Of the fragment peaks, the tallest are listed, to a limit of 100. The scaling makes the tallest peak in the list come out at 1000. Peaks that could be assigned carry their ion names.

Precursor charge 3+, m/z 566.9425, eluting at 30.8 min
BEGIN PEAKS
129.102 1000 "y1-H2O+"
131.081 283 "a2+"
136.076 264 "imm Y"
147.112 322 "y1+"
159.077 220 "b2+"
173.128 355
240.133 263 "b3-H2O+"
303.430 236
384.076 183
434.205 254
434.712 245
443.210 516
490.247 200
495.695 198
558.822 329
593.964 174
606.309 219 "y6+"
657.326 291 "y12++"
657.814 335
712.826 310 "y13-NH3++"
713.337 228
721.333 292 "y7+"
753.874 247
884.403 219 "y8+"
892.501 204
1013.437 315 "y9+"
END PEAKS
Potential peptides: {"GTVQTAKEYDDGSTVK": "fairly confident, 90%"}
Modified residues: none | Monoisotopic mass: 1697.8108 Da | Share of listed intensity explained: 52% | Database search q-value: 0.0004 | Taxon: Bacillus atrophaeus | Order taken from the database: G1-T2, V3-Q4, T5-K7, D11-V15

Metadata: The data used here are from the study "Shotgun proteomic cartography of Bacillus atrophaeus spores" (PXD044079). Material from Bacillus atrophaeus ATCC 9372 was analysed. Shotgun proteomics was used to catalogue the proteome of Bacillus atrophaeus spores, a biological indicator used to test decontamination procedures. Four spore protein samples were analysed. Sample conditions: strain: ATCC 9372; material: spores; extract: SDS-PAGE single band, trypsin digest. Digested with trypsin. The experiment used Q Exactive HF as its mass spectrometer.